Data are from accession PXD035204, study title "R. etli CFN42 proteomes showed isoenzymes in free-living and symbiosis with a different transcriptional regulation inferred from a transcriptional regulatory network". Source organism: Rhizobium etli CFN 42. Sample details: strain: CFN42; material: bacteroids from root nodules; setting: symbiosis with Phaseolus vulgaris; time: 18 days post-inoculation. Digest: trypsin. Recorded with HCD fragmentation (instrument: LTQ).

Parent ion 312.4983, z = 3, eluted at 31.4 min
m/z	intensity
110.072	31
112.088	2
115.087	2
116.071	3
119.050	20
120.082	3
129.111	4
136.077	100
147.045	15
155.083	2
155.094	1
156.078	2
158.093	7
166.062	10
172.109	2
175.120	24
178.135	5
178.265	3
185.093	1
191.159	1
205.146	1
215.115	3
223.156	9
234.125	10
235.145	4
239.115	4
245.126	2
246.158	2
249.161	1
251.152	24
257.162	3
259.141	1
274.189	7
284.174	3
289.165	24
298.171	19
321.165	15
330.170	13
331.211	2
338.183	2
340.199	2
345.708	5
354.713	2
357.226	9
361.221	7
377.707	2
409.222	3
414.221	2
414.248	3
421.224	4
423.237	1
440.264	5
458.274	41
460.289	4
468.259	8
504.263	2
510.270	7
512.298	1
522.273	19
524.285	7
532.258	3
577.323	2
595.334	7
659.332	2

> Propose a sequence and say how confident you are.
YLHTM(+15.99)VR
Confidence in the match: confident

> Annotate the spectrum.
imm(H)	110.072
imm(R-NH3)	112.088
imm(Y)	136.077
y1-NH3	158.093
y1	175.120
int(LH-CO)	223.156
int(HT)	239.115
a2	249.161
int(LH)	251.152
y2-NH3	257.162
y2	274.189
y5-CH4SO++	298.171
y5-H2O++	321.165
y5++	330.170
y3-CH4SO	357.226
y6-H2O++	377.707
y3	421.224
y4-CH4SO	458.274
y4-H2O	504.263
y4	522.273
y5-CH4SO	595.334
y5	659.332